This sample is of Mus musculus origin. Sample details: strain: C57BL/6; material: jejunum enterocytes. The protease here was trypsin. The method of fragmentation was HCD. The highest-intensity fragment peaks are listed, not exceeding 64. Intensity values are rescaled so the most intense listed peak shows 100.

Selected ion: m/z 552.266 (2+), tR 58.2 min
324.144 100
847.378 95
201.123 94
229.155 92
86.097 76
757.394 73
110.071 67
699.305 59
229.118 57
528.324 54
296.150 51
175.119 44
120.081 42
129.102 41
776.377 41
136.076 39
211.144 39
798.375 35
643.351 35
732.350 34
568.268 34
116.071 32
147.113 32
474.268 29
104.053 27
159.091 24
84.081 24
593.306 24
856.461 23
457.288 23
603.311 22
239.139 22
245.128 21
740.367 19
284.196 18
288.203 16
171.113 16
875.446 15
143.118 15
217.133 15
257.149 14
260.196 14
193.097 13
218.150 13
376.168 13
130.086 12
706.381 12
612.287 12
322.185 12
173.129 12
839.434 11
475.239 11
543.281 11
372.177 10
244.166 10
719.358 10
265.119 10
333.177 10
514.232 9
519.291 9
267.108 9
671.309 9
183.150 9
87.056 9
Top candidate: (+42.01)-TLDEEALDR - moderate
Precursor neutral mass: 1102.517 Da
Peak labels: y1 175.119 | y4 474.268 | y5 603.311 | y6 732.350 | y7 847.378 | b2 257.149 | b3 372.177 | b2-H2O 239.139 | a1 116.071 | a2 229.155 | immonium L/I 86.097